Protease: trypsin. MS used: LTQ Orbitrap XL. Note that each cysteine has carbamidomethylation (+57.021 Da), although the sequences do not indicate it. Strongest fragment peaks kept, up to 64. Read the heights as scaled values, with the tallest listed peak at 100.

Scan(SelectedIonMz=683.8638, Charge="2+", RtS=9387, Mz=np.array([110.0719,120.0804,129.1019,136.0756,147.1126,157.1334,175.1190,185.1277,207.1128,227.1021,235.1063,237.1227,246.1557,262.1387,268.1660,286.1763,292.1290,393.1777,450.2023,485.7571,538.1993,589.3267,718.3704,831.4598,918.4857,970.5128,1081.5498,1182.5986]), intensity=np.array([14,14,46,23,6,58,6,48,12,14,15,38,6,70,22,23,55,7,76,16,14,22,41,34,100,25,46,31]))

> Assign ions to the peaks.
175.1190  y1
246.1557  y2
589.3267  y5
718.3704  y6
831.4598  y7
918.4857  y8
1081.5498  y9
1182.5986  y10
185.1277  b2
286.1763  b3
268.1660  b3-H2O
157.1334  a2
136.0756  immonium Y

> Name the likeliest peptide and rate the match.
ALTYSLETLQ[+0.9840]AR [very likely, 95%]

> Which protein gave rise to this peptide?
Large ribosomal subunit assembly factor BipA (typA, Q88CY5), residues 496 to 507.

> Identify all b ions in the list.
b2 and b3.

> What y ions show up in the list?
y1, y2, y5, y6, y7, y8, y9 and y10.

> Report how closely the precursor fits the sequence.
-0.7 ppm, based on a calculated m/z of 683.8643.